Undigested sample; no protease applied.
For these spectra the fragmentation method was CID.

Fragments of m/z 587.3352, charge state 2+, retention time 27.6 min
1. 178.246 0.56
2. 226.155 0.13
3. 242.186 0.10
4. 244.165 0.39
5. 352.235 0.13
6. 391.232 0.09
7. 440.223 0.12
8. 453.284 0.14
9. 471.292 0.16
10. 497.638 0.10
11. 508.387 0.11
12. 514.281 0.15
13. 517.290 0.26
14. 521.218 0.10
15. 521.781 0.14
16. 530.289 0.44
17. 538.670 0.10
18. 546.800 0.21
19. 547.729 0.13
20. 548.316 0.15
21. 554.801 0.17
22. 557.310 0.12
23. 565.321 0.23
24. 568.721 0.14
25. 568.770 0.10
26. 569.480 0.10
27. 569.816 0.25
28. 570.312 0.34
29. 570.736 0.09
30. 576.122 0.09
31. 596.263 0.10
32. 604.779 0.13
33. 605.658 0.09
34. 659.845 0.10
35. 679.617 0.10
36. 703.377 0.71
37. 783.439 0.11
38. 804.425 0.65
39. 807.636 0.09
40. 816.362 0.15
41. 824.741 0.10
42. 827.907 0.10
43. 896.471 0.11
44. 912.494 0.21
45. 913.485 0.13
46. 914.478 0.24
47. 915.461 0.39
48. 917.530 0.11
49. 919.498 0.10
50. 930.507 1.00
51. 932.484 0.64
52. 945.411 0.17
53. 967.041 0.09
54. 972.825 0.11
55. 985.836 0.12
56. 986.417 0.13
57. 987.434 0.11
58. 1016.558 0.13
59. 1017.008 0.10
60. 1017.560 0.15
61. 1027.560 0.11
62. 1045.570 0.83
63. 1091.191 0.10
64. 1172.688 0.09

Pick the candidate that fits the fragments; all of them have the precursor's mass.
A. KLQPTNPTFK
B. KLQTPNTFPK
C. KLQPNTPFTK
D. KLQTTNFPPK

It is B, KLQTPNTFPK. Matching the b and y ions to the spectrum gives 6 for A, 12 for B, 6 for C and 10 for D.

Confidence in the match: 99%
Ions assigned: b8 = 930.507; y9 = 1045.570; y6 = 703.377; y7 = 804.425; y8 = 932.484; y8-NH3 = 915.461; y2 = 244.165; y8-H2O = 914.478; b8-H2O = 912.494; b4 = 471.292; b9 2+ = 514.281; b4-H2O = 453.284; b8-NH3 = 913.485; b3-H2O = 352.235; y2-H2O = 226.155; b7 = 783.439; b9 = 1027.560; b2 = 242.186; y3 = 391.232